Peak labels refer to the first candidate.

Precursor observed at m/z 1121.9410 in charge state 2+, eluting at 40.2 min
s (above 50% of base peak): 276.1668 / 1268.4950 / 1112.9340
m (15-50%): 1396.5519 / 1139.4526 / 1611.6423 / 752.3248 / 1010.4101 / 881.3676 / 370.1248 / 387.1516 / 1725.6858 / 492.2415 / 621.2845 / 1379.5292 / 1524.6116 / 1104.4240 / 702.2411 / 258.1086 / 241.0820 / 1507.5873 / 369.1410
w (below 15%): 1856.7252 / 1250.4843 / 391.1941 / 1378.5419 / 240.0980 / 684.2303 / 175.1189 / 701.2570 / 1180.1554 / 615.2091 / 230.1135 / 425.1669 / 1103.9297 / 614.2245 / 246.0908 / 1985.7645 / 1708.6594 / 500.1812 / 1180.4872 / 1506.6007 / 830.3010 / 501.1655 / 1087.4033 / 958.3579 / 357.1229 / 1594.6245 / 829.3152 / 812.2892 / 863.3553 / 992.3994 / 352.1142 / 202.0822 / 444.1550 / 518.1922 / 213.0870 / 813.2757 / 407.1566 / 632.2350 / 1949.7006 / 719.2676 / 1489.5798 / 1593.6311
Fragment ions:
- 175.1189: y1 +R
- 276.1668: y2 +T
- 391.1941: y3 +D
- 492.2415: y4 +T
- 621.2845: y5 +E
- 752.3248: y6 +M
- 881.3676: y7 +E
- 1010.4101: y8 +E
- 1139.4526: y9 +E
- 1268.4950: y10 +E
- 1396.5519: y11 +Q
- 1524.6116: y12 +Q
- 1611.6423: y13 +S
- 1725.6858: y14 +N
- 863.3553: y14²⁺
- 1856.7252: y15 +M
- 1985.7645: y16 +E
- 258.1086: b2 +QE
- 387.1516: b3 +E
- 518.1922: b4 +M
- 632.2350: b5 +N
- 719.2676: b6 +S
- 1104.4240: b9 +QQE
- 992.3994: y8-H2O
- 1250.4843: y10-H2O
- 1378.5419: y11-H2O
- 1379.5292: y11-NH3
- 1506.6007: y12-H2O
- 1507.5873: y12-NH3
- 1593.6311: y13-H2O
- 1594.6245: y13-NH3
- 1708.6594: y14-NH3
- 240.0980: b2-H2O
- 241.0820: b2-NH3
- 369.1410: b3-H2O
- 370.1248: b3-NH3
- 500.1812: b4-H2O
- 501.1655: b4-NH3
- 614.2245: b5-H2O
- 615.2091: b5-NH3
- 701.2570: b6-H2O
- 702.2411: b6-NH3
- 829.3152: b7-H2O
- 830.3010: b7-NH3
- 958.3579: b8-NH3
- 1087.4033: b9-NH3
- 1949.7006: b16-H2O
- 230.1135: a2
- 1112.9340: parent-H2O²⁺
- 202.0822: NS internal
- 246.0908: MN internal
Top hit: QEEMNSQQEEEEMETDTR
P(correct): 99%
Modifications: none; Calculated monoisotopic mass: 2241.8638 Da; Precursor mass error: +1.6 ppm; Explained intensity: 92%; Bond coverage: 16 of 17; Order not shown by the fragments: Q1-E2

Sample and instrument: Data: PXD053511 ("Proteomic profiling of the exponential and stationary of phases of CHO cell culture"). Sampled organism(s): Cricetulus griseus. Proteolysis was carried out with trypsin. Spectra were acquired by HCD fragmentation; the instrument was Orbitrap Eclipse.